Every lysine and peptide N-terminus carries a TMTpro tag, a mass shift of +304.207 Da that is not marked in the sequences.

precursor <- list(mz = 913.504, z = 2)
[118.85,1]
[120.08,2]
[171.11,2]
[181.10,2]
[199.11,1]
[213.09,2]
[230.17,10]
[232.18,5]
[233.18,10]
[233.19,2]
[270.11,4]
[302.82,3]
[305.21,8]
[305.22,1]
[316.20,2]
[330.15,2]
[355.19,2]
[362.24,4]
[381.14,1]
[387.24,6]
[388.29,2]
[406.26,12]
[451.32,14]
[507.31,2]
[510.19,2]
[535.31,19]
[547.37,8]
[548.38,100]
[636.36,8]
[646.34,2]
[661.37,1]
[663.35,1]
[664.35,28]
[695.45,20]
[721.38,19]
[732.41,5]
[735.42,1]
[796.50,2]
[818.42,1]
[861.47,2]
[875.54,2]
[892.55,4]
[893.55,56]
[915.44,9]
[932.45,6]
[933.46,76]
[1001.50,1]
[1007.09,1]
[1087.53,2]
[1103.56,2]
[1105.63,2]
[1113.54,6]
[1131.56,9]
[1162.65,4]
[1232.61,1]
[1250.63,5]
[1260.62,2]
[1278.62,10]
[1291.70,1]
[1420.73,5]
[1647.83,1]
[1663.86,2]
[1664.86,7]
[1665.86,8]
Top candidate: TEEGPDPTFPK, probability 0.99
Mods: only the fixed ones
Elemental formula: C70[13C]14H130N14[15N]4O26
Monoisotopic mass: 1824.9755 Da
Matched intensity: 80%
Bond coverage: 10 of 10
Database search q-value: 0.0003
Precursor neutral mass: 1824.993 Da
Residues the ladder does not order: none
Identified fragments:
m/z 120.08: immonium F
m/z 171.11: int. PT-CO
m/z 181.10: int. PT-H2O
m/z 199.11: int. PT
m/z 213.09: int. PD
m/z 270.11: int. GPD
m/z 305.21: whole tag
m/z 406.26: b1
m/z 451.32: y1
m/z 507.31: a2
m/z 535.31: b2
m/z 548.38: y2
m/z 636.36: a3
m/z 664.35: b3
m/z 695.45: y3
m/z 721.38: b4
m/z 796.50: y4
m/z 818.42: b5
m/z 875.54: y5-H2O
m/z 893.55: y5
m/z 915.44: b6-H2O
m/z 933.46: b6
m/z 1103.56: a8
m/z 1105.63: y7
m/z 1113.54: b8-H2O
m/z 1131.56: b8
m/z 1162.65: y8
m/z 1250.63: a9
m/z 1260.62: b9-H2O
m/z 1278.62: b9
m/z 1291.70: y9
m/z 1420.73: y10

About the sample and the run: Sample source (organism): Mus musculus. Sample conditions: run type: fraction series; material: white adipose tissue; fraction: basic pH reverse phase fraction 19. Enzyme: trypsin. Fragment spectra were generated by HCD and measured on Q Exactive HF.